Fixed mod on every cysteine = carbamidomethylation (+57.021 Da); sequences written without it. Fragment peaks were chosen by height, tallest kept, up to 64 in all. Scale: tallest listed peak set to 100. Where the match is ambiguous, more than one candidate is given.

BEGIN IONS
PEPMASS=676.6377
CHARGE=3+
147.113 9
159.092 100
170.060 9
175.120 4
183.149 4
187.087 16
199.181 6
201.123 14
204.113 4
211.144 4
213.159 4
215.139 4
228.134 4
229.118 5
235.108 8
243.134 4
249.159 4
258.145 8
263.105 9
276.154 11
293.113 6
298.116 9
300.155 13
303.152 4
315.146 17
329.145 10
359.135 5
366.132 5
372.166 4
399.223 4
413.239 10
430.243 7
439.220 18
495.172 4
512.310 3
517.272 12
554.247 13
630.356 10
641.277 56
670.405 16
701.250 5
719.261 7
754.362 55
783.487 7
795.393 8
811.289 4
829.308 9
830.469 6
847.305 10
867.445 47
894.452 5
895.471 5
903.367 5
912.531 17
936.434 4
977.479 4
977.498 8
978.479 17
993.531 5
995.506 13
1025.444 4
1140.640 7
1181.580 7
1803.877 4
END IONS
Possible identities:
1. GAWGDGSSEWQLLSDYEK (99%)
Modified residues: none; Matched intensity: 59%; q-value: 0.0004; Organism: Nematostella vectensis; Measured neutral mass: 2026.891 Da; Stretches of unproven order: G1-W3, D5-E9
What each peak is:
147.113 y1
159.092 W immonium
201.123 int LS
258.145 y2-18
276.154 y2
293.113 int YE
315.146 b3
359.135 int WGD
366.132 int SDY
372.166 b4
439.220 y3
495.172 int SDYE
554.247 y4
641.277 y5
754.362 y6
829.308 b9-18
867.445 y7
977.498 y8-18
978.479 y8-17
995.506 y8
1181.580 y9

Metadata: The sample material stems from Nematostella vectensis. Enzyme: trypsin. Instrument used: Q Exactive. Fragment peaks have been charge-reduced to 1+ wherever their charge could be determined.